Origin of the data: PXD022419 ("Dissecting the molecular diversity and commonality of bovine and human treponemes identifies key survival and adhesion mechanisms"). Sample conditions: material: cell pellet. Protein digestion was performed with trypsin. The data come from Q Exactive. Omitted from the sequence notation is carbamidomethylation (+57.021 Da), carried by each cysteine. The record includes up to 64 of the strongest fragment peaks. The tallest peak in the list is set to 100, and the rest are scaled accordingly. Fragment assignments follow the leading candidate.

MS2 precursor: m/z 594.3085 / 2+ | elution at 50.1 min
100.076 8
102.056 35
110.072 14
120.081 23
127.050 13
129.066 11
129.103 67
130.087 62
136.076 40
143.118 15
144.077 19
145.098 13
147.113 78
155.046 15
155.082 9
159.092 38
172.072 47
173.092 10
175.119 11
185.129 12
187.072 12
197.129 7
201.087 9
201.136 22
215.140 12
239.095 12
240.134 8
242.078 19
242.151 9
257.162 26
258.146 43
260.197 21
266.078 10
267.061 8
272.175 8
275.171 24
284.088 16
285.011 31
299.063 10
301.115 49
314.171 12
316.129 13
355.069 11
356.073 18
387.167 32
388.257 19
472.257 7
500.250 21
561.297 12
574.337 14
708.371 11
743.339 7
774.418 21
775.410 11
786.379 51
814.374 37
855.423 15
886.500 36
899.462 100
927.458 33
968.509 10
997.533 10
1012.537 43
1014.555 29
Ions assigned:
imm. E 102.056
y1-H2O 129.103
y1-NH3 130.087
a2 144.077
y1 147.113
b2-NH3 155.046
imm. W 159.092
b2 172.072
y2-H2O 257.162
y2-NH3 258.146
y2 275.171
b3-NH3 284.088
b3 301.115
ELA internal 314.171
AEW internal 387.167
y3 388.257
LAEW internal 500.250
y4 574.337
y6 774.418
Best match: NGELAEWIQK
Reliability: confident, 99%
Formula: C53H82N14O17 | Theoretical neutral mass: 1186.5982 Da | Matched intensity: 44% | Cleavages seen: 7 of 9 | Residues whose order the peaks leave open: N1-G2, A5-E6